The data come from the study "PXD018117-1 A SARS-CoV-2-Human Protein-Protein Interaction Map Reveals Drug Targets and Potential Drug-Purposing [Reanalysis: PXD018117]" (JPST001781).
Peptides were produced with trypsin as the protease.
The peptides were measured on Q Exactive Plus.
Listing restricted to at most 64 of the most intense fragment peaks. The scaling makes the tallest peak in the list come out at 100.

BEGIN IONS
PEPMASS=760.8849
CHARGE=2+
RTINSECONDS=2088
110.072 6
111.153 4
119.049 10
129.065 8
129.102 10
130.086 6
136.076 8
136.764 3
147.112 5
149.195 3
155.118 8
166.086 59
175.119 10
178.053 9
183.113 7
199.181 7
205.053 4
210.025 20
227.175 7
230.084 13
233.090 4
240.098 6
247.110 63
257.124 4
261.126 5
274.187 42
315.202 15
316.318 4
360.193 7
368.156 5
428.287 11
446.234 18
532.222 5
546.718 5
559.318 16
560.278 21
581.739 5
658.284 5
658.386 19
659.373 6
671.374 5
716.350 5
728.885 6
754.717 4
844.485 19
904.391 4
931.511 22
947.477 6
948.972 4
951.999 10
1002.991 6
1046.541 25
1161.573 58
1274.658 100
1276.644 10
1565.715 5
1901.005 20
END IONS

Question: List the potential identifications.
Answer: VM[+15.9949]IDDSSVVIGDVR
Reliability: 99%

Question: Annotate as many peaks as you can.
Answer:
ion	m/z
y12	1274.658
b2	247.110
y11	1161.573
y2	274.187
y10	1046.541
y9	931.511
y8	844.485
y6	658.386
y4	446.234
y5	559.318
y1	175.119
b2-CH4SO	183.113
b3	360.193
parent-CH4SO^2+	728.885
int M[+15.9949]I	261.126

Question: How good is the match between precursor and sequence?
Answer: From the calculated m/z, 760.8849, an error of 0.0 ppm follows.

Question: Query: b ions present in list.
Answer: b2 and b3.

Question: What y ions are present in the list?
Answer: y1, y2, y4, y5, y6, y8, y9, y10, y11 and y12.

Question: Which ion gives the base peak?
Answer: You are looking at y12 at m/z 1274.658, which corresponds to the last 12 residues (IDDSSVVIGDVR), charge 1+.